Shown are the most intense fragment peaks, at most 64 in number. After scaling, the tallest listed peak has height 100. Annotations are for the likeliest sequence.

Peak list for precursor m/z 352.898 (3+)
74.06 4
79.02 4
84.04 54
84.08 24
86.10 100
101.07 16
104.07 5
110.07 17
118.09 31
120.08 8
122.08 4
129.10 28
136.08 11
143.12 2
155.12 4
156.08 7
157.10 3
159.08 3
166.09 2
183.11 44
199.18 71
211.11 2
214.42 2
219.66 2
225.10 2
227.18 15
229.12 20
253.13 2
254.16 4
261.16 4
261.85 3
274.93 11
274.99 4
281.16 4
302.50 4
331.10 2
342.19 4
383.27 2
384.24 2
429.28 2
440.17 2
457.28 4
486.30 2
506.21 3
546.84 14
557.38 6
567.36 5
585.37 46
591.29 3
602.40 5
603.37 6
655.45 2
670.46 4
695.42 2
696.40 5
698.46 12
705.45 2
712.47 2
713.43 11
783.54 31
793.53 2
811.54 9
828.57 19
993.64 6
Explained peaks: 118.09 is y1 +V, 227.18 is b2 +LI, 655.45 is b6, 712.47 is b7 +G, 811.54 is b8 +V, 229.12 is y2-NH3, 793.53 is b8-H2O, 199.18 is a2, 783.54 is a8, 429.28 is int. KKAT, 74.06 is T immonium, 84.04 is Q-NH3 immonium, 84.08 is K-NH3 immonium, 86.10 is L/I immonium, 101.07 is Q immonium
Leading candidate: LIKKATGVQV
Certainty: very strong
Runners-up: none
Modifications: none
Formula: C48H89N13O13
Cleavages seen: 5 of 9
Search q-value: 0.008
Protein: Flotillin-2 (FLOT2, Q14254)
Position in protein: 419-428
Organism: Homo sapiens
Neutral mass: 1055.672 Da
Order not shown by the fragments: K3-T6

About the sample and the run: The study's record names Homo sapiens and Human immunodeficiency virus 1. The study examines how HLA-C*12:02-restricted CD8+ T cells select an HIV-1 Pol escape mutant (PolV472A) and how KIR2DL2+ NK cells recognise cells infected with it. HLA class I immunopeptidomes were profiled from CD4.221-C*12:02 cells infected with wild-type NL4-3 or the PolV472A mutant virus, each sample split into odd and even HPLC fraction pools. Recorded for this sample: strain: CD4.221-C*12:02; material: B lymphoblastoid cells; treatment: HIV-1 NL4-3 PolV472A infection; genotype: virus Pol V472A mutant; time: 3 days post infection; extract: HLA class I peptides (W6/32 immunoprecipitation); fraction: even fraction pool. These are peptides measured without any protease digest. The spectra were recorded on Q Exactive HF.